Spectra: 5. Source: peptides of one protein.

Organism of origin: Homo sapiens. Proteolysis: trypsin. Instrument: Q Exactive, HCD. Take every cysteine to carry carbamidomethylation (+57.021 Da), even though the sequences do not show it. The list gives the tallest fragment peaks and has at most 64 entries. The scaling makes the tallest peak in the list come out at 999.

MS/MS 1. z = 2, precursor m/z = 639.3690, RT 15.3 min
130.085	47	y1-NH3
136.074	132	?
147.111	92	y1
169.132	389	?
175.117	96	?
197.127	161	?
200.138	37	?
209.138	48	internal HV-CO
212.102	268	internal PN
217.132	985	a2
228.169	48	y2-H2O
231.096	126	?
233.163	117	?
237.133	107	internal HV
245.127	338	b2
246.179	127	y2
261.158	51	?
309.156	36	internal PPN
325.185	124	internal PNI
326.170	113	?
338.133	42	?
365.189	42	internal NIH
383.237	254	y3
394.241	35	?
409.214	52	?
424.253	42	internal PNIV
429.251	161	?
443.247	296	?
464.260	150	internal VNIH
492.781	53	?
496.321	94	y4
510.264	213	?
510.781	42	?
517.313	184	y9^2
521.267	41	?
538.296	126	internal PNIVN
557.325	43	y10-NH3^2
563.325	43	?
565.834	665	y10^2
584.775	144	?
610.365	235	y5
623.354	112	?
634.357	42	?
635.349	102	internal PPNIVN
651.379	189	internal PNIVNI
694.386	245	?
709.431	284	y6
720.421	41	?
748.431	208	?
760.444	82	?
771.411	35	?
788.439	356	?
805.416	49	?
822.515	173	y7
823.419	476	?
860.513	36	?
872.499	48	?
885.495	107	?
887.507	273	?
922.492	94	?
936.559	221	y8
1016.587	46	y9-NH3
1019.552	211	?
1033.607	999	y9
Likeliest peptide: FPPNIVNIHVK (confidence 99%)
Probable second peptide in the scan: EEPVEALTFSR, 2+, precursor 639.32. Ions: 175.117 -> y1 | 409.214 -> y3 | 510.264 -> y4 | 694.386 -> y6 | 823.419 -> y7 | 922.492 -> y8 | 1019.552 -> y9

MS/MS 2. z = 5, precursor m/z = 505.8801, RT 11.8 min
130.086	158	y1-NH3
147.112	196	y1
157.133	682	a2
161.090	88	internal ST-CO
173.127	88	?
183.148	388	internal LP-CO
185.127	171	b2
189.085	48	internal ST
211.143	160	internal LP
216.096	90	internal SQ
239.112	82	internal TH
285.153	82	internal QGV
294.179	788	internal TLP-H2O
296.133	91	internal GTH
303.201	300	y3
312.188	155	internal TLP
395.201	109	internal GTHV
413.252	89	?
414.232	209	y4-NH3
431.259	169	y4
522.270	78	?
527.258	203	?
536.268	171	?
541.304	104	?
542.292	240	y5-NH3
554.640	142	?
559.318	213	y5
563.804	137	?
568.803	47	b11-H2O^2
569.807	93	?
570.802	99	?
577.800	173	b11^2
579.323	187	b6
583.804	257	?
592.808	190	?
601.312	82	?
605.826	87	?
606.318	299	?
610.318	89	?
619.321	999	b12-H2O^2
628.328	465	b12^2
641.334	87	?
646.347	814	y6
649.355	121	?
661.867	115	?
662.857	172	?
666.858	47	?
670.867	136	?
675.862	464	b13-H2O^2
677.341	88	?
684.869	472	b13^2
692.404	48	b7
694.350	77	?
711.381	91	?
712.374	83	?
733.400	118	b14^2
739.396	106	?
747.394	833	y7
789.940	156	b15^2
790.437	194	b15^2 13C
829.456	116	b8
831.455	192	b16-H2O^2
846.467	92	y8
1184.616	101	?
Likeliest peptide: ALGTHVIHSTHTLPLTVTSQQGVK (confidence 99%)

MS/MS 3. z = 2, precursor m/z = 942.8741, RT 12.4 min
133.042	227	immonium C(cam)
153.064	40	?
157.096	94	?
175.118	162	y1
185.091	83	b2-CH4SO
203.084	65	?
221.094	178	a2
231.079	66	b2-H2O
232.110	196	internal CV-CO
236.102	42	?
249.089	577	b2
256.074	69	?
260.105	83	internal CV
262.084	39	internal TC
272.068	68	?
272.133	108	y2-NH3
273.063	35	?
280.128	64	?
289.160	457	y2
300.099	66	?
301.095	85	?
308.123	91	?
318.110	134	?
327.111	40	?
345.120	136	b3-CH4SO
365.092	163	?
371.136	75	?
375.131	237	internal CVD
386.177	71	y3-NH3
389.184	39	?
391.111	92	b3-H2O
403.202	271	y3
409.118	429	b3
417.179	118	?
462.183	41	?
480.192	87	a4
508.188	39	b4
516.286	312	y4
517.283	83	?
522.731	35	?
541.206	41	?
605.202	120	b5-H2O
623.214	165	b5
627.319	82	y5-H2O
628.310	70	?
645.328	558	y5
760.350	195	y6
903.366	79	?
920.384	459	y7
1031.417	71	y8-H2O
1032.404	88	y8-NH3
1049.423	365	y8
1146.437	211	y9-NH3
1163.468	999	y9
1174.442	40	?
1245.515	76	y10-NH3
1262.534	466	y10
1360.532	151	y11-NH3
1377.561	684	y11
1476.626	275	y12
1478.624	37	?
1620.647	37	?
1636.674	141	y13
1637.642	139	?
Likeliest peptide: M(ox)TCVDVNECDELNNR (confidence 99%)

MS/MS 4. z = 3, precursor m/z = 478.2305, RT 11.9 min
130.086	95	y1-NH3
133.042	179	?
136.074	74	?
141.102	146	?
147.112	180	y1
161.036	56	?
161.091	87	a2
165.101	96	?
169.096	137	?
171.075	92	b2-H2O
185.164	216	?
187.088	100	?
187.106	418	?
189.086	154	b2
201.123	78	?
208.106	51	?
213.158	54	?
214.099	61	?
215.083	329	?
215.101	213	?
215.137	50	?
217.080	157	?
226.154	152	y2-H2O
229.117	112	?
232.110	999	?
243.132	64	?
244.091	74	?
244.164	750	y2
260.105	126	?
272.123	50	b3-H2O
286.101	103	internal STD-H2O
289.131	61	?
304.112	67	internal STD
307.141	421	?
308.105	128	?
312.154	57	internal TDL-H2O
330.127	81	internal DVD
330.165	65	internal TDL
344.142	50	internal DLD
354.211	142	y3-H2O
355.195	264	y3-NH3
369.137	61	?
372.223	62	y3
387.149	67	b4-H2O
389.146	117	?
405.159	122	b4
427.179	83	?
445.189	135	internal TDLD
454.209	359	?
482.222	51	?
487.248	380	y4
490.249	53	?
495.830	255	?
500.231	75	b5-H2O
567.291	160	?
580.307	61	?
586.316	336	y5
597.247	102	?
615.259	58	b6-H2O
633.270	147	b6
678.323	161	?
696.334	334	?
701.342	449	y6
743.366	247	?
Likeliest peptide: TSTDLDVDVDQPK (confidence 99%)

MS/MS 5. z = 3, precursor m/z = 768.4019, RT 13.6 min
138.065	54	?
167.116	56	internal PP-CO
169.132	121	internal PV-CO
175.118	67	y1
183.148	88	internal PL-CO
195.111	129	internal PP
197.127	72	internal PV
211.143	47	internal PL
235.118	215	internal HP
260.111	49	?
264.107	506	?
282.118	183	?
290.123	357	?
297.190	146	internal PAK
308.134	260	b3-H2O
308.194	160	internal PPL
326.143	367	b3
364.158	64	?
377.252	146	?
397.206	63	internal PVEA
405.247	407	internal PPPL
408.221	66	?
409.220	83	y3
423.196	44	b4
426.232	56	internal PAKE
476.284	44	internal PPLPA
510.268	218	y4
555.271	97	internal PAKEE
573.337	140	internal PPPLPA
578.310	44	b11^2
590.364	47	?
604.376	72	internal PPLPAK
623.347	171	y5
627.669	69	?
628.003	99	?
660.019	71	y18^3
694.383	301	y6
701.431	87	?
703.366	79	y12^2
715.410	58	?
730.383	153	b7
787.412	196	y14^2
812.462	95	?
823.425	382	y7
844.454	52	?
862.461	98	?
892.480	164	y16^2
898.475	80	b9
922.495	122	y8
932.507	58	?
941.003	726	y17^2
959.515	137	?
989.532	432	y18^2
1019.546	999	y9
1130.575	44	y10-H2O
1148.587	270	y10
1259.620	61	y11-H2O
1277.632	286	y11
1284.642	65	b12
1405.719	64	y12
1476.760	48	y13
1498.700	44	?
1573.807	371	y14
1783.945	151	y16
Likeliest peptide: STHPPPLPAKEEPVEALTFSR (confidence 99%)

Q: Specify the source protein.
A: Latent-transforming growth factor beta-binding protein 1 (LTBP1, Q14766).